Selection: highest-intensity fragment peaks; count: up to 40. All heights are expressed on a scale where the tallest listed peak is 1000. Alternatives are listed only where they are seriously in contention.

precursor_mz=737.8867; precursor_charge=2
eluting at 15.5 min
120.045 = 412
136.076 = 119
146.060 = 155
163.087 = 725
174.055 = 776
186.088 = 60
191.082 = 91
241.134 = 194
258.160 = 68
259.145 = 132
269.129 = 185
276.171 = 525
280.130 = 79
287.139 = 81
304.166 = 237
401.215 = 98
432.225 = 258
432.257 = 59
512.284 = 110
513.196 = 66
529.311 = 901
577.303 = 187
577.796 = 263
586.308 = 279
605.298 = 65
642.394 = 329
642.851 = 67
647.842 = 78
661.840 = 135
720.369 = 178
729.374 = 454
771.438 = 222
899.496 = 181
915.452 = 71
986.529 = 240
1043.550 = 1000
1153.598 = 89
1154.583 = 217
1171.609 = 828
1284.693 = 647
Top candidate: W(+3.99)LQGSQELPREK
Conf.: 90%
Monoisotopic mass: 1473.7576 Da
Measured neutral mass: 1473.759 Da
Residues whose order the peaks leave open: R10-K12
Marked peaks: 163.087 -> a1 | 186.088 -> internal-QG | 276.171 -> a2 | 304.166 -> b2 | 432.225 -> b3 | 432.257 -> y3 | 512.284 -> y4-NH3 | 529.311 -> y4 | 577.303 -> y10-H2O++ | 577.796 -> y10-NH3++ | 586.308 -> y10++ | 642.394 -> y5 | 642.851 -> y11++ | 729.374 -> precursor-NH3++ | 771.438 -> y6 | 899.496 -> y7 | 986.529 -> y8 | 1043.550 -> y9 | 1153.598 -> y10-H2O | 1154.583 -> y10-NH3 | 1171.609 -> y10 | 1284.693 -> y11

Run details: Sample species: Homo sapiens. Sample conditions: material: skin; fraction: lower gel band. Protease used: trypsin. The mass spectrometer used was Orbitrap Eclipse, with HCD as the fragmentation method.